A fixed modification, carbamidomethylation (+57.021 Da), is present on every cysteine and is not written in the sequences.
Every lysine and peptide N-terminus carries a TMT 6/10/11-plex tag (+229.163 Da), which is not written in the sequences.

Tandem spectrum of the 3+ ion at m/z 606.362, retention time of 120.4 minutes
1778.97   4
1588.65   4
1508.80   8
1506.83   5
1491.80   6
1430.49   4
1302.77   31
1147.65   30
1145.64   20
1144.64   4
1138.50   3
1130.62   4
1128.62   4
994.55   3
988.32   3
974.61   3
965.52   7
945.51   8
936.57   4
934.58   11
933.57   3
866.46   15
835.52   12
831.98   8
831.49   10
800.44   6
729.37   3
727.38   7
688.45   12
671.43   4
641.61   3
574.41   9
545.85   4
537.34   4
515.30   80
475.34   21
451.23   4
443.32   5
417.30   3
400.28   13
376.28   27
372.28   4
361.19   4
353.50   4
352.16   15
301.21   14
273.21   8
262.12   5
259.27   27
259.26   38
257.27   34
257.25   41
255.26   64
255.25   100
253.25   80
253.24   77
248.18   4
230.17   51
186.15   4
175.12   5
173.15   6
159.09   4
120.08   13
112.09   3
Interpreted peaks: {"imm(R-NH3)": 112.09, "imm(F)": 120.08, "tag ion": 230.17, "a(1)": 273.21, "b(1)": 301.21, "int(VFN)": 361.19, "a(2)": 372.28, "y(1)": 376.28, "b(2)": 400.28, "y(2)": 475.34, "b(3)": 515.30, "y(7)-NH3(2+)": 537.34, "y(7)(2+)": 545.85, "y(3)": 574.41, "y(4)-NH3": 671.43, "y(4)": 688.45, "b(5)": 727.38, "int(PDRVFN)": 729.37, "y(5)": 835.52, "b(6)-NH3": 866.46, "y(6)": 934.58, "b(7)-NH3": 965.52, "y(9)": 1302.77}
Rank 1: AVDPDRVFNVVK
Reliability: 0.99
Not ruled out: n/a
Modifications: only the fixed ones
Molecular formula: C77[13C]8H139N19[15N]2O22
Calculated monoisotopic mass: 1816.0613 Da
Intensity explained: 35%
Bond coverage: 10 of 11
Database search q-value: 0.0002

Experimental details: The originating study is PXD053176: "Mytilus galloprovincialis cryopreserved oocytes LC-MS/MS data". Material from Mytilus galloprovincialis was analysed. Digestion of the proteins employed trypsin. The instrument in this experiment was LTQ Orbitrap Elite.